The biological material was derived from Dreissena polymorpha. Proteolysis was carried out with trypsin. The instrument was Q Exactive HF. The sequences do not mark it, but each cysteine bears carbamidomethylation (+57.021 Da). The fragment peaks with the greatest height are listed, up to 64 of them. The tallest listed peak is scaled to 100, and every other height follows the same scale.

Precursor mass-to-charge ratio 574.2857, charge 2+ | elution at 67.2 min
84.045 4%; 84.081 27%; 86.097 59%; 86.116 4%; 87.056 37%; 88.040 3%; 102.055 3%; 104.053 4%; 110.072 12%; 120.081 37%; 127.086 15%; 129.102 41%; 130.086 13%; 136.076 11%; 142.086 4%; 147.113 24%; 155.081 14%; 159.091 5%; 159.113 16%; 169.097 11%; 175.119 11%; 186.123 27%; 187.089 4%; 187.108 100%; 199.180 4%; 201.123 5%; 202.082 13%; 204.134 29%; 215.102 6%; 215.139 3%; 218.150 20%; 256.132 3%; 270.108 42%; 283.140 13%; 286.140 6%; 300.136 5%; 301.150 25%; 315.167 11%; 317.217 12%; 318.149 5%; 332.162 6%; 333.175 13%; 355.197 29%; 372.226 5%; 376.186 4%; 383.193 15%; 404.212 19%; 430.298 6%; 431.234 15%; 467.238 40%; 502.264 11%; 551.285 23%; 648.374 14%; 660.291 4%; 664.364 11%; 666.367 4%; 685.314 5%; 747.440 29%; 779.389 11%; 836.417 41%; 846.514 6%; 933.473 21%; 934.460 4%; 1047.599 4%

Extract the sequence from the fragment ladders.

The neutral mass calculated from the precursor m/z 574.2857 and charge 2+ is 1146.557 Da.

y series read C-terminus first; origin at water plus a proton (19.018):
y1 147.113: +128.095 = K
y2 204.134: +57.021 = G
y3 333.175: +129.041 = E
y4 404.212: +71.037 = A
y5 551.285: +147.073 = F
y6 664.364: +113.079 = L/I
y7 779.389: +115.025 = D
y8 836.417: +57.028 = G
y9 933.473: +97.056 = P
From: last y ion; to: whole peptide (MH+); difference: 214.09 = perhaps D + V (order unknown)

Result: [214.09]PGDLFAEGK, incomplete where a mass is shown. L stands for leucine or isoleucine, which have the same mass.

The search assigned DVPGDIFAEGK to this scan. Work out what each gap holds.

214.09 = DV (calculated 214.095)
Its calculated mass is 1146.556 Da, and the precursor gives 1146.557.

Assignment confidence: confident
Interpreted peaks:
84.045 → imm E-H2O
84.081 → imm K-NH3
86.097 → imm L/I
88.040 → a1
102.055 → imm E
120.081 → imm F
127.086 → PG-CO internal
129.102 → y1-H2O
130.086 → y1-NH3
147.113 → y1
155.081 → PG internal
186.123 → y2-H2O
187.108 → a2
204.134 → y2
215.102 → b2
270.108 → PGD internal
286.140 → GDI internal
315.167 → y3-H2O
333.175 → y3
376.186 → DIF internal
383.193 → PGDI internal
404.212 → y4
467.238 → y9 2+
551.285 → y5
664.364 → y6
779.389 → y7
836.417 → y8
933.473 → y9